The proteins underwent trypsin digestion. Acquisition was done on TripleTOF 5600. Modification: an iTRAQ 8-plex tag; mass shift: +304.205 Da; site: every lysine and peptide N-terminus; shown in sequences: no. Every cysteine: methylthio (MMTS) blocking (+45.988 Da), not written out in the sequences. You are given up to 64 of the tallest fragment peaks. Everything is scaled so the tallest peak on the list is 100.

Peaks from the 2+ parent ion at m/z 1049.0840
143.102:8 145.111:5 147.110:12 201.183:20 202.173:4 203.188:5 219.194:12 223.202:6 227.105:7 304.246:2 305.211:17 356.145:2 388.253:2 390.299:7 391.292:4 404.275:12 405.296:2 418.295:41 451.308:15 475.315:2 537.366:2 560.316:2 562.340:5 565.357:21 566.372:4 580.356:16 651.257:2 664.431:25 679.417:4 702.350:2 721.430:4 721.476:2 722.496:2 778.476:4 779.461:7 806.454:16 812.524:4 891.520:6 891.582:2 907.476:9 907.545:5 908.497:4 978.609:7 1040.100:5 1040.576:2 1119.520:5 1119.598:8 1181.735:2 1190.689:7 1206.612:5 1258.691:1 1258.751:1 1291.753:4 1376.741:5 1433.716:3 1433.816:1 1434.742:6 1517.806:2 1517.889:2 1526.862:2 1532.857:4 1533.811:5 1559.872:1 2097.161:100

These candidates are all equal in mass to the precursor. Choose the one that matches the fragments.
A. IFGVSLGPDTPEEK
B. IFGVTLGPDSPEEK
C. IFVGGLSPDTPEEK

Best fit: C

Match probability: 99%
Fragment matches: 305.211 whole tag, 356.145 internal PEE, 390.299 a1+, 418.295 b1+, 537.366 a2+, 562.340 y2-H2O+, 565.357 b2+, 580.356 y2+, 664.431 b3+, 778.476 b5+, 806.454 y4+, 978.609 b7+, 1040.100 precursor-H2O++, 1040.576 precursor-NH3++, 1119.598 y7+, 1190.689 b9+, 1206.612 y8+, 1376.741 y10+, 1433.716 y11+, 1517.806 b12+, 2097.161 precursor+